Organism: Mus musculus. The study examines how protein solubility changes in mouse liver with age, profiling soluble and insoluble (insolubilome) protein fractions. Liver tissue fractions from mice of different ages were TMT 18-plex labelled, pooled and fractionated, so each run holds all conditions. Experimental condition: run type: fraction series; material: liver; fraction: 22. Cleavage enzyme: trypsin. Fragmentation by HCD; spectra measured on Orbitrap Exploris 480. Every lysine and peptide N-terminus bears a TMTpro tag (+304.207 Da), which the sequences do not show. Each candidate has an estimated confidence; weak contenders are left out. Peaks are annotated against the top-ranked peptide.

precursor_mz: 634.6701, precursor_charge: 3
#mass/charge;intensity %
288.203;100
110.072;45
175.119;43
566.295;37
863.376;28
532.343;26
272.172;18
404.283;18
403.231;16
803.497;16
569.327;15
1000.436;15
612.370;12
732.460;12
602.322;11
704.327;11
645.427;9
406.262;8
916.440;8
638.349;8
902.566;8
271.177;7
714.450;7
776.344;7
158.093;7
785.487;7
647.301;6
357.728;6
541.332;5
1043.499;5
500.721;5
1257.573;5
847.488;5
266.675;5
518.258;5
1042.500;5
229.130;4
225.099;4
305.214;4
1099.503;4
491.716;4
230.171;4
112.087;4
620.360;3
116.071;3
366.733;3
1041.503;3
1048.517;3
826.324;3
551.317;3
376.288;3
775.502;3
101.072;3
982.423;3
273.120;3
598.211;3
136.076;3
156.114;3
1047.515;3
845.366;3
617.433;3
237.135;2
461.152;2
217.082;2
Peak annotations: 175.12 (y1 +R), 403.23 (y3 +ID), 518.26 (y4 +D), 647.30 (y5 +E), 776.34 (y6 +E), 863.38 (y7 +S), 1000.44 (y8 +H), 500.72 (y8^2), 1099.50 (y9 +V), 1257.57 (y11 +SA), 404.28 (b1 +V), 532.34 (b2 +Q), 645.43 (b3 +I), 732.46 (b4 +S), 803.50 (b5 +A), 902.57 (b6 +V), 158.09 (y1-NH3), 273.12 (y2-NH3), 845.37 (y7-H2O), 982.42 (y8-H2O), 491.72 (y8-H2O^2), 714.45 (b4-H2O), 785.49 (b5-H2O), 376.29 (a1), 617.43 (a3), 775.50 (a5), 217.08 (internal SE), 225.10 (internal HS), 237.14 (internal VH), 461.15 (internal SEED), 101.07 (imm. Q), 110.07 (imm. H), 112.09 (imm. R-NH3), 305.21 (whole tag)
Proposed sequence: VQISAVHSEEDIDR
Probability correct: 0.99
PTMs: only the fixed ones | Chemical formula: C74[13C]7H133N21[15N]2O29 | Mass error: +3.7 ppm | Matched intensity: 52% | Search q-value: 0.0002 | Source protein: 2-amino-3-ketobutyrate coenzyme A ligase, mitochondrial (Gcat, O88986) | Order not fixed by the main ion series: I12-D13